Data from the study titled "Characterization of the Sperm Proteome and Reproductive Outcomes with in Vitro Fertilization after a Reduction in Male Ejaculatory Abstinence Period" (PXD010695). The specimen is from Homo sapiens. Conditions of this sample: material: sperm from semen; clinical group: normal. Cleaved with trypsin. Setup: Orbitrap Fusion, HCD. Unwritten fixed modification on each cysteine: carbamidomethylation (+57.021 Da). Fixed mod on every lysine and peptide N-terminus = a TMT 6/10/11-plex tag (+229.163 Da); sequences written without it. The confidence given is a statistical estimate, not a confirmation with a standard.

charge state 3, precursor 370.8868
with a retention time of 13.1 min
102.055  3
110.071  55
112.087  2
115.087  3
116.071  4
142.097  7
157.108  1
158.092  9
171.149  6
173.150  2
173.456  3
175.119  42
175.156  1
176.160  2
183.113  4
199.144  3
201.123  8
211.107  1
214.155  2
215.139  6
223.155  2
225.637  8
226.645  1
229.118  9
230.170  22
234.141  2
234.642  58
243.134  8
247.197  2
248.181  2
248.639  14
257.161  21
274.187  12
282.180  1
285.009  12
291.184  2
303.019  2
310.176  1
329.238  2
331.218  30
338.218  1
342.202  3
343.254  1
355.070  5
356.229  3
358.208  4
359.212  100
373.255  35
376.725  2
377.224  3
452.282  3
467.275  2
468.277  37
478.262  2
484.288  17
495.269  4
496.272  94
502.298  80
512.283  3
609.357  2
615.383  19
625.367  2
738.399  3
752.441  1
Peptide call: EHIEVVR
Estimated probability: 0.99
Calculated monoisotopic mass: 1109.6396 Da; Precursor mass error: -0.9 ppm; Intensity explained: 81%; Backbone bonds with an ion: 6 of 6; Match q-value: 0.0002; Protein's organism: Homo sapiens; Neutral mass: 1109.639 Da; Residues the ladder does not order: none
Ion assignments:
102.055  3 (imm E)
110.071  55 (imm H)
112.087  2 (imm R-NH3)
115.087  3 (?)
116.071  4 (?)
142.097  7 (?)
157.108  1 (y1-H2O+)
158.092  9 (y1-NH3+)
171.149  6 (internal VV-CO)
173.150  2 (?)
173.456  3 (?)
175.119  42 (y1+)
175.156  1 (?)
176.160  2 (?)
183.113  4 (?)
199.144  3 (internal VV)
201.123  8 (internal EV-CO)
211.107  1 (internal EV-H2O)
214.155  2 (?)
215.139  6 (internal IE-CO)
223.155  2 (?)
225.637  8 (?)
226.645  1 (?)
229.118  9 (internal EV)
230.170  22 (whole tag)
234.141  2 (?)
234.642  58 (?)
243.134  8 (internal IE)
247.197  2 (?)
248.181  2 (?)
248.639  14 (b2++)
257.161  21 (y2-NH3+)
274.187  12 (y2+)
282.180  1 (?)
285.009  12 (?)
291.184  2 (?)
303.019  2 (?)
310.176  1 (?)
329.238  2 (?)
331.218  30 (a1+)
338.218  1 (?)
342.202  3 (internal IEV)
343.254  1 (?)
355.070  5 (?)
356.229  3 (y3-NH3+)
358.208  4 (?)
359.212  100 (b1+)
373.255  35 (y3+)
376.725  2 (y6++)
377.224  3 (?)
452.282  3 (?)
467.275  2 (?)
468.277  37 (a2+)
478.262  2 (b2-H2O+)
484.288  17 (y4-H2O+)
495.269  4 (?)
496.272  94 (b2+)
502.298  80 (y4+)
512.283  3 (?)
609.357  2 (b3+)
615.383  19 (y5+)
625.367  2 (?)
738.399  3 (b4+)
752.441  1 (y6+)